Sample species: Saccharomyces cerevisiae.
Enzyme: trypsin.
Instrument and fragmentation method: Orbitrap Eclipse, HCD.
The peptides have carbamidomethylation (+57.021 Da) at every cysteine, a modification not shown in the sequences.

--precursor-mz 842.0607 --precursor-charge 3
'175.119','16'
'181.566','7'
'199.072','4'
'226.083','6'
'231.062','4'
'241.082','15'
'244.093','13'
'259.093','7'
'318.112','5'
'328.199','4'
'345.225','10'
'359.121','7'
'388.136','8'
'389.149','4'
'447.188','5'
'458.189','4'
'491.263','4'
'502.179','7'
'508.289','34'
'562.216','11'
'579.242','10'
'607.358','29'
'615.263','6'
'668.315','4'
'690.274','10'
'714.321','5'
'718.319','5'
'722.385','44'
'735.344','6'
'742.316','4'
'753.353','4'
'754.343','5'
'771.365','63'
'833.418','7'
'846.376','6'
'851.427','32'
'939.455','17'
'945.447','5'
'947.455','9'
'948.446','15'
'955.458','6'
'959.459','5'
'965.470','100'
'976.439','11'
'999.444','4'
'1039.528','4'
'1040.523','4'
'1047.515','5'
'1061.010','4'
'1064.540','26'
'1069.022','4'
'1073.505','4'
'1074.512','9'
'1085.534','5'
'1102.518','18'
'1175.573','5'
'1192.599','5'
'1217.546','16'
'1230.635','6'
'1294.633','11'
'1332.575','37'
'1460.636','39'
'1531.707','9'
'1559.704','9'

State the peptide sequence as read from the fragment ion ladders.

With m/z 842.0607 and charge 3+, the precursor has a neutral mass of 2523.160 Da.

The y ions, taken from the C-terminus, build up from water plus a proton (19.018):
y1 175.119: +156.101 = R
y? 345.225: +170.106 = a gap consistent with A + V, or G + L/I
y? 508.289: +163.064 = Y
y? 607.358: +99.069 = V
y? 722.385: +115.027 = D
y? 851.427: +129.042 = E
y? 965.470: +114.043 = N
y? 1064.540: +99.070 = V
y? 1192.599: +128.059 = Q
Remainder from the last y ion to MH+: 1331.57 = unidentified residues

For the b series, read from the N-terminus and start from a proton (1.007):
b2 259.093: +258.086 = maybe E + E
b3 388.136: +129.043 = E
b4 502.179: +114.043 = N
b5 615.263: +113.084 = L/I
b6 771.365: +156.102 = R
b8 939.455: +168.090 = a gap consistent with A + P
b9 1102.518: +163.063 = Y
b10 1217.546: +115.028 = D
b11 1332.575: +115.029 = D
b12 1460.636: +128.061 = Q
b13 1559.704: +99.068 = V

From these steps alone: <258.086>ENLR<168.090>YDDQVNEDVY<170.106>R. L = Leu or Ile.

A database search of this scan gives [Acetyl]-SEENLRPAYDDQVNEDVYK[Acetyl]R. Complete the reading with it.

[Acetyl]-SE accounts for the 258.086 gap (calc. 258.085).
PA accounts for the 168.090 gap (calc. 168.090).
K[Acetyl] accounts for the 170.106 gap (calc. 170.106).
Peptide mass: 2523.151 Da (calculated).

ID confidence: 0.99
Matched peaks: y1 at 175.119; int. EN-H2O at 226.083; int. DD at 231.062; b2-H2O at 241.082; int. EN at 244.093; b2 at 259.093; y2-NH3 at 328.199; y2 at 345.225; int. DDQ at 359.121; b3 at 388.136; int. PAYD at 447.188; int. DDQV at 458.189; y3-NH3 at 491.263; b4 at 502.179; y3 at 508.289; int. PAYDD at 562.216; y4 at 607.358; b5 at 615.263; int. PAYDDQ at 690.274; y5 at 722.385; b6-H2O at 753.353; b6-NH3 at 754.343; b6 at 771.365; y6-H2O at 833.418; y6 at 851.427; b8 at 939.455; y7-H2O at 947.455; y7-NH3 at 948.446; y15++ at 955.458; y7 at 965.470; y8-NH3 at 1047.515; y8 at 1064.540; y17++ at 1069.022; b9 at 1102.518; y9-NH3 at 1175.573; y9 at 1192.599; b10 at 1217.546; b11 at 1332.575; b12 at 1460.636; a13 at 1531.707; b13 at 1559.704